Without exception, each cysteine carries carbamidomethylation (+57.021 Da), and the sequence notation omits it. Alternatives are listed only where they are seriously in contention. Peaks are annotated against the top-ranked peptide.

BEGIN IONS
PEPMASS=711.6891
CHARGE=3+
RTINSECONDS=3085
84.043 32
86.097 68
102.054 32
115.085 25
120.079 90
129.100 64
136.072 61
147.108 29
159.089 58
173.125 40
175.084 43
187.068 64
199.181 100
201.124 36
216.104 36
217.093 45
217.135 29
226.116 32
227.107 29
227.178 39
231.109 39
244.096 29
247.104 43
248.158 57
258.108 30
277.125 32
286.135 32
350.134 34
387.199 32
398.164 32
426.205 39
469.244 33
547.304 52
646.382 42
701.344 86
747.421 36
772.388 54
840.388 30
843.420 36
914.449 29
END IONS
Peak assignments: {"y1 +K": 147.108, "y6": 701.344, "y7 +A": 772.388, "y8 +A": 843.420, "y9 +A": 914.449, "b2 +LI": 227.178, "y1-H2O": 129.100, "y3-H2O": 387.199, "a2": 199.181, "int AEG": 258.108, "int FDS": 350.134, "int PAQE": 426.205, "immonium E-H2O": 84.043, "immonium L/I": 86.097, "immonium E": 102.054, "immonium F": 120.079}
Suggested sequence: LIMIFDSAEGAAAAAPAQEEK
ID confidence: probable, 90%
Intensity explained: 45% | Cleavages seen: 6 of 20 | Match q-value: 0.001
Likely interfering peptide: AAGDKPENGVFWESAGEGEYTVADITK (4+, m/z 711.09): y2 248.158, y5 547.304, y6 646.382, y7 747.421, b9 840.388

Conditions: Proteins were subjected to digestion with trypsin.